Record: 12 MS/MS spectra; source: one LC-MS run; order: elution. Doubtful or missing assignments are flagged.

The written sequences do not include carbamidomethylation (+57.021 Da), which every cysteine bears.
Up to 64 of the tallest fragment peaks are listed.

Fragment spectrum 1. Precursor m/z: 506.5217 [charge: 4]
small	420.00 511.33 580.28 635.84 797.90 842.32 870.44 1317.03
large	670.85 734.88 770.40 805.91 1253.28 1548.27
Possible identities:
#1 IVAEAAQAAARHESDKLDK, 0.90
Monoisotopic mass: 2022.0494 Da
Fragment annotation:
670.85 y12²⁺
734.88 y13²⁺
770.40 y14²⁺
805.91 y15²⁺
870.44 y16²⁺

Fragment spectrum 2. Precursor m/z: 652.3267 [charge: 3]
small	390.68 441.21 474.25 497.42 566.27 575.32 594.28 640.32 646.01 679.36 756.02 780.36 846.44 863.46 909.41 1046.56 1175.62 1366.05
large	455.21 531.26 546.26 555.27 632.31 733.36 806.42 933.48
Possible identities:
#1 DDLGKGGHELSLTTGNAGGR, 0.90
Monoisotopic mass: 1953.9504 Da
Fragment annotation:
531.26 y6
632.31 y7
733.36 y8
846.44 y9
933.48 y10
1046.56 y11
1175.62 y12
806.42 y17²⁺
780.36 b8
390.68 b8²⁺
909.41 b9
455.21 b9²⁺
555.27 b11²⁺
546.26 b11-H2O²⁺

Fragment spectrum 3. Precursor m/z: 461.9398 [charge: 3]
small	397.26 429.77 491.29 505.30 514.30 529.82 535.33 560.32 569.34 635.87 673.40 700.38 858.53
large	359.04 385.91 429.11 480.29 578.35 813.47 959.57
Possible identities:
#1 LDPVTGKIYHLK, 0.50
#2 LDPVTGKIYHIK, 0.50
Mass alone cannot separate the I and L versions.
Fragment annotation under the best match:
397.26 y3
560.32 y4
673.40 y5
858.53 y7
429.77 y7²⁺
959.57 y8
480.29 y8²⁺
529.82 y9²⁺
578.35 y10²⁺
385.91 y10³⁺
635.87 y11²⁺
569.34 y10-H2O²⁺

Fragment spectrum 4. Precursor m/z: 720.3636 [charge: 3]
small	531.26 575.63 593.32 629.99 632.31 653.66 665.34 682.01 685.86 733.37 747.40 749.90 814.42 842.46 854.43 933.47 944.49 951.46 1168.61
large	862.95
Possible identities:
#1 DGVYPEKANPGREGVGLNMR, 0.90
Monoisotopic mass: 2158.0589 Da
Fragment annotation:
593.32 y11²⁺
685.86 y13²⁺
749.90 y14²⁺
814.42 y15²⁺
862.95 y16²⁺
944.49 y17²⁺
629.99 y17³⁺
1168.61 y11-NH3
854.43 y16-NH3²⁺

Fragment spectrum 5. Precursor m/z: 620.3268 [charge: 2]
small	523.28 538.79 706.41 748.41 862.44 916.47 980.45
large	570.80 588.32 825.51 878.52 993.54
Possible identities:
#1 VM[Oxidation]DSFRVEKI, 0.90
Monoisotopic mass: 1238.6329 Da | Species: Arabidopsis thaliana
Fragment annotation:
878.52 y7
993.54 y8
570.80 y9²⁺
980.45 b8
538.79 y9-CH4SO²⁺
588.32 precursor-CH4SO²⁺

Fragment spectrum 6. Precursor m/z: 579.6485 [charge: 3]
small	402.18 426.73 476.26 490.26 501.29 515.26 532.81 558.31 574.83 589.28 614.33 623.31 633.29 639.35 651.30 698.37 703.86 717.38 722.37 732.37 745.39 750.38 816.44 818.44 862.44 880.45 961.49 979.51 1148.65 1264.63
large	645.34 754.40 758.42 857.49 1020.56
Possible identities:
#1 TKTEEKYVISGWAPK, 0.99
Monoisotopic mass: 1735.9145 Da
Fragment annotation:
558.31 y5
645.34 y6
758.42 y7
857.49 y8
1020.56 y9
1148.65 y10
574.83 y10²⁺
639.35 y11²⁺
703.86 y12²⁺
754.40 y13²⁺
818.44 y14²⁺
589.28 b5
717.38 b6
880.45 b7
979.51 b8
490.26 b8²⁺
745.39 y13-H2O²⁺
862.44 b7-H2O
961.49 b8-H2O
402.18 internal SGWA

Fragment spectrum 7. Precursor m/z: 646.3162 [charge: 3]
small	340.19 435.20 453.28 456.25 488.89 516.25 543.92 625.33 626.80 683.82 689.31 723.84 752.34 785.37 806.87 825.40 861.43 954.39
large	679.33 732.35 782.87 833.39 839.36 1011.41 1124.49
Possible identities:
#1 ASITTPNKLGDCPFCQK, 0.99
Monoisotopic mass: 1935.9183 Da
Fragment annotation:
679.33 y5
839.36 y6
954.39 y7
1011.41 y8
1124.49 y9
626.80 y10²⁺
683.82 y11²⁺
732.35 y12²⁺
782.87 y13²⁺
833.39 y14²⁺
723.84 y12-NH3²⁺
456.25 b5-H2O
625.33 internal PNKLGD

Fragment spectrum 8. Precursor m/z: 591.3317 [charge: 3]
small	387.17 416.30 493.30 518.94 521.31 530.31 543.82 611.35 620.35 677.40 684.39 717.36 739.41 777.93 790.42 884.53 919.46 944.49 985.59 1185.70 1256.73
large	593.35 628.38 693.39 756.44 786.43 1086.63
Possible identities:
#1 SLWEAVTTKQPDLKR, 0.99
Monoisotopic mass: 1770.9628 Da
Fragment annotation:
416.30 y3
628.38 y5
756.44 y6
884.53 y7
985.59 y8
493.30 y8²⁺
1086.63 y9
543.82 y9²⁺
1185.70 y10
593.35 y10²⁺
1256.73 y11
693.39 y12²⁺
786.43 y13²⁺
611.35 y5-NH3
739.41 y6-NH3
620.35 y11-NH3²⁺
684.39 y12-H2O²⁺
777.93 y13-NH3²⁺
790.42 b14-H2O²⁺
387.17 internal WEA

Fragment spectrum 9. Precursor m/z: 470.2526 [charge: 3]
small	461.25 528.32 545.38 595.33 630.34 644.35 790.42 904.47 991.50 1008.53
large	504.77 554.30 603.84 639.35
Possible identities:
#1 MAVVSNFDTRLR, 0.90
Monoisotopic mass: 1407.7293 Da
Fragment annotation:
461.25 y7²⁺
1008.53 y8
504.77 y8²⁺
554.30 y9²⁺
603.84 y10²⁺
639.35 y11²⁺
528.32 y4-NH3
790.42 y6-NH3
904.47 y7-NH3
991.50 y8-NH3

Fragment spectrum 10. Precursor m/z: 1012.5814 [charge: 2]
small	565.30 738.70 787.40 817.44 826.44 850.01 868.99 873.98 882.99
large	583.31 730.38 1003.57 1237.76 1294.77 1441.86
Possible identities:
#1 [Gln->pyro-Glu]-QTIKEFGPPKQIAETLIK, 0.90
Monoisotopic mass: 2023.1354 Da | Species: Arabidopsis thaliana
Fragment annotation:
1237.76 y11
1294.77 y12
1441.86 y13
850.01 y15²⁺
583.31 b5
730.38 b6
787.40 b7
826.44 b15²⁺
882.99 b16²⁺
565.30 b5-H2O
817.44 b15-H2O²⁺
873.98 b16-H2O²⁺
1003.57 precursor-H2O²⁺

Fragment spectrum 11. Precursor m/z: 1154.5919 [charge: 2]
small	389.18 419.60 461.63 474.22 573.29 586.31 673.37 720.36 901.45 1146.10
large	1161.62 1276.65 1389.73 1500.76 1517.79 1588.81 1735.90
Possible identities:
#1 SKEEVFAQIDSSLSELLQER, 0.90
Monoisotopic mass: 2307.1594 Da
Fragment annotation:
1161.62 y10
1276.65 y11
1389.73 y12
1517.79 y13
1588.81 y14
1735.90 y15
474.22 b4
573.29 b5
720.36 b6
1500.76 y13-NH3
901.45 b8-H2O

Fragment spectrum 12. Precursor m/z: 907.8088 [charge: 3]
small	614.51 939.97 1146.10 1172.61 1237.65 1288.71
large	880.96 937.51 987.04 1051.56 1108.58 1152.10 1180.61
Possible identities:
#1 FTLGSNEVIPAFEEAVSGMALGGIRR, 0.90
Monoisotopic mass: 2720.3956 Da
Fragment annotation:
880.96 y17²⁺
937.51 y18²⁺
987.04 y19²⁺
1051.56 y20²⁺
1108.58 y21²⁺
1152.10 y22²⁺
1180.61 y23²⁺

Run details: The sample was sourced from Arabidopsis thaliana. Conditions of this sample: strain: Col-0; time: 2.5 weeks growth; medium: soil, 16 hour photoperiod. The sample was digested using trypsin. Source instrument: Q Exactive.